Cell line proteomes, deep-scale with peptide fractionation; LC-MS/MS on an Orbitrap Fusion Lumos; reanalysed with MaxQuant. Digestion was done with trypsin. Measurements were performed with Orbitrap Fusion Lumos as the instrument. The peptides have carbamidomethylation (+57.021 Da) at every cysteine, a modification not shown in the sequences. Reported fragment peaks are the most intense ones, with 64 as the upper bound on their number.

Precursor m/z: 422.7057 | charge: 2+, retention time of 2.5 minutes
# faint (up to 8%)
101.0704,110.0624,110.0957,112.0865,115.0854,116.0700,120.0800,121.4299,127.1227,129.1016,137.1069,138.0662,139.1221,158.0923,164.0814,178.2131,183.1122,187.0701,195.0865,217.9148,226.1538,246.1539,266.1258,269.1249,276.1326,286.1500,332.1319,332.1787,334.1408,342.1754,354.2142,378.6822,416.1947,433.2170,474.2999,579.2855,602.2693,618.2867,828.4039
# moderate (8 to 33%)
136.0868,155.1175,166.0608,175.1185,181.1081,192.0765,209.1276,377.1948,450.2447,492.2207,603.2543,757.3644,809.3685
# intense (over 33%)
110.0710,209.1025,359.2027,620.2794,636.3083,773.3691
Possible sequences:
  AHGEFQR (firm)
Modifications: none; Formula: C36H53N13O11; Theoretical neutral mass: 843.3987 Da; Mass error: -2.3 ppm; Intensity explained: 49%; Neutral mass: 843.397 Da
Fragment matches: imm(Q) 101.07, imm(H) 110.07, imm(R-NH3) 112.09, imm(F) 120.08, y1-NH3 158.09, y1 175.12, a2 181.11, internal GE 187.07, internal HG 195.09, b2 209.10, b3 266.13, internal FQ 276.13, y2-NH3 286.15, internal GEF 334.14, y3-NH3 433.22, y3 450.24, y4 579.29, y5 636.31, y6 773.37